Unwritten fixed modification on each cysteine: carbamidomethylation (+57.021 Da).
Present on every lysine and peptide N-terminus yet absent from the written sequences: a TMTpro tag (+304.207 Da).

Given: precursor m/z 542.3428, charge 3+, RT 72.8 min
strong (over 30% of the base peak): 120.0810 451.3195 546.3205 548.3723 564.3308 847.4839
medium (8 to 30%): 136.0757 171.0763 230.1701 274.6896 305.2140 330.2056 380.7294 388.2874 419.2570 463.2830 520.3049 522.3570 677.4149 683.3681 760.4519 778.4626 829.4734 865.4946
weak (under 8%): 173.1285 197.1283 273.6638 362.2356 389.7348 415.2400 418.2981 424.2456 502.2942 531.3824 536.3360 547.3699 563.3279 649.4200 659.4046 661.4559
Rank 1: GTTITSVLPK
Certainty: near certain, 99%
Calculated mass: 1624.0057 Da
Precursor mass error: +0.6 ppm
Protein match: Carbamoyl-phosphate synthase [ammonia], mitochondrial (Cps1, P07756)
Fragment assignments: y1 +K at 451.3195 | y2 +P at 548.3723 | y2++ at 274.6896 | y3 +L at 661.4559 | b1 +G at 362.2356 | b2 +T at 463.2830 | b3 +T at 564.3308 | b4 +I at 677.4149 | b5 +T at 778.4626 | b6 +S at 865.4946 | b3-H2O at 546.3205 | b4-H2O at 659.4046 | b5-H2O at 760.4519 | b6-H2O at 847.4839 | a4 at 649.4200 | parent-H2O+++ at 536.3360 | intact tag at 305.2140

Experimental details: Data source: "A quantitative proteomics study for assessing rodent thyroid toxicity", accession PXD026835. The analysed material came from Rattus norvegicus. The sample: strain: Wistar (RjHan:WI), male; material: liver; fraction: 2. The digesting enzyme was trypsin. Acquired on Q Exactive HF with HCD.